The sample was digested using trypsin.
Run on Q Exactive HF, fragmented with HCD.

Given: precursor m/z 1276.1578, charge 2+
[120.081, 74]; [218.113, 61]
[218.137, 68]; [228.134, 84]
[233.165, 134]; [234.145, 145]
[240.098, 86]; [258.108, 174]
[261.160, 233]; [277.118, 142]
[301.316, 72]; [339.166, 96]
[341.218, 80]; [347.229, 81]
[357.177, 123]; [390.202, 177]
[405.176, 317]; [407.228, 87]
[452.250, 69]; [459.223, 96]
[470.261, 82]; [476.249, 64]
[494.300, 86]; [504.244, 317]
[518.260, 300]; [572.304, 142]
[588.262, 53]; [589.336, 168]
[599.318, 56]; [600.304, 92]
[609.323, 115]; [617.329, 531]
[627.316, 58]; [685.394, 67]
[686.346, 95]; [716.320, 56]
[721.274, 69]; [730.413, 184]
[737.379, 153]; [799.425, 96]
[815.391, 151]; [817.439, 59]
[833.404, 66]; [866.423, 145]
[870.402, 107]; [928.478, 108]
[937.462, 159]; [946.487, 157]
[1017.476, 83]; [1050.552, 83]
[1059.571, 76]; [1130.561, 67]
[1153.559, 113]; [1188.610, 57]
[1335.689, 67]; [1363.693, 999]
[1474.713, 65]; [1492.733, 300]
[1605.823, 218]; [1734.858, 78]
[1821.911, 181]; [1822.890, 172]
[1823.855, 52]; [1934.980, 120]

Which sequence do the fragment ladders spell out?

With m/z 1276.1578 and charge 2+, the precursor has a neutral mass of 2550.301 Da.

The y ions, taken from the C-terminus, build up from water plus a proton (19.018):
y2 234.145: +215.127 = possibly K + S
y3 347.229: +113.084 = L/I
y4 494.300: +147.071 = F
y5 609.323: +115.023 = D
y6 737.379: +128.056 = Q
y7 866.423: +129.044 = E
y8 937.462: +71.039 = A
y9 1050.552: +113.090 = L/I
y10 1153.559: +103.007 = C
y12 1363.693: +210.134 = possibly L/I + P
y13 1492.733: +129.040 = E
y14 1605.823: +113.090 = L/I
y15 1734.858: +129.035 = E
y17 1934.980: +200.122 = possibly L/I + S, or T + V
From the last y ion up to MH+: 616.33 = an unassigned stretch

The b series goes from the N-terminus, and its starting value is a proton (1.007):
b2 261.160: +260.153 = possibly F + L/I
b3 390.202: +129.042 = E
b4 518.260: +128.058 = Q
b5 617.329: +99.069 = V
b6 730.413: +113.084 = L/I
b7 817.439: +87.026 = S
b8 946.487: +129.048 = E
b9 1059.571: +113.084 = L/I
b10 1188.610: +129.039 = E

The steps fix (260.153 Da)EQVLSELE(210.134 Da)CLAEQDFL(215.127 Da), where a mass stands for residues that they leave open. L is written for L/I.

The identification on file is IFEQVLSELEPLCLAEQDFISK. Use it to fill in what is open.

260.153: IF, 260.152 by calculation
210.134: PL, 210.137 by calculation
215.127: SK, 215.127 by calculation
Its calculated mass is 2550.293 Da, and the precursor gives 2550.301.

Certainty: secure
Interpreted peaks:
y2 234.15
y3 347.23
y4 494.30
y5 609.32
y6 737.38
y7 866.42
y8 937.46
y9 1050.55
y10 1153.56
y12 1363.69
y13 1492.73
y14 1605.82
y15 1734.86
y17 1934.98
b2 261.16
b3 390.20
b4 518.26
b5 617.33
b6 730.41
b7 817.44
b8 946.49
b9 1059.57
b10 1188.61
y13-H2O 1474.71
b5-H2O 599.32
b5-NH3 600.30
b8-H2O 928.48
a2 233.17
a5 589.34
internal-QV 228.13
internal-EQ-H2O 240.10
internal-EQ 258.11
internal-FE 277.12
internal-EQV-H2O 339.17
internal-QVL 341.22
internal-EQV 357.18
internal-FEQ 405.18
internal-EQVL 470.26
internal-FEQV 504.24
internal-PLCLAE 627.32
F immonium 120.08